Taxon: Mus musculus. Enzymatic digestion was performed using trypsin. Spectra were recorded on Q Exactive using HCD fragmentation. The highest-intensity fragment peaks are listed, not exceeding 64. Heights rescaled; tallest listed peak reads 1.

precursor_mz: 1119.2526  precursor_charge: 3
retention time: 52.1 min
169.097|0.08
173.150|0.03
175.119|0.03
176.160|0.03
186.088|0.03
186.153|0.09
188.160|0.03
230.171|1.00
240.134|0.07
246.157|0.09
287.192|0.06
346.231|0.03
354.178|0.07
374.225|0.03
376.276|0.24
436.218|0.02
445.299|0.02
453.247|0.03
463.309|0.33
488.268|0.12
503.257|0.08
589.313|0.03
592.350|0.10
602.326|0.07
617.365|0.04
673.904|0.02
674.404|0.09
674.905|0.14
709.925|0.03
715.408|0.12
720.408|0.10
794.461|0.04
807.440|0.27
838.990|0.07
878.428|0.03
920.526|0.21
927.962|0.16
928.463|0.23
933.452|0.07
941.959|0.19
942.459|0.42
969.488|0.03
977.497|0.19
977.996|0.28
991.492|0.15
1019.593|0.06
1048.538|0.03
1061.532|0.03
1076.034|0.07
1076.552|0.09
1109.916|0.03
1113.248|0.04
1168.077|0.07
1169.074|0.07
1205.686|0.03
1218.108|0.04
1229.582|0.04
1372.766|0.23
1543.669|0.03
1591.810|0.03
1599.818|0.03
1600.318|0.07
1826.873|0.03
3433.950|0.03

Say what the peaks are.
376.276 y1+ +K(+229.16); 463.309 y2+ +S; 592.350 y3+ +E; 720.408 y4+ +Q; 807.440 y5+ +S; 920.526 y6+ +L; 1019.593 y7+ +V; 1372.766 y11+; 287.192 b1+ +(+229.16)-G; 374.225 b2+ +S; 488.268 b3+ +N; 589.313 b4+ +T; 1076.552 b16++; 1169.074 b18++ +AN; 445.299 y2-H2O+; 346.231 a2+; 1113.248 p-H2O+++; 240.134 int PAA; 354.178 int PAAN; 453.247 int PAANV; 230.171 intact tag

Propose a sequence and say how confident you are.
(+229.16)-GSNTCELVFEDCK(+229.16)VPAANVLSQESK(+229.16)
How sure: high, 99%

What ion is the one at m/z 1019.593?
m/z 1019.593: y7+, the last 7 residues (VLSQESK), charge 1+.

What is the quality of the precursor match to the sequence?
By calculation the m/z is 1119.2542, which means an error of -1.4 ppm.

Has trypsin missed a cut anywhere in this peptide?
1 altogether: after K13.

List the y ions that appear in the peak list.
y1, y2, y3, y4, y5, y6, y7 and y11.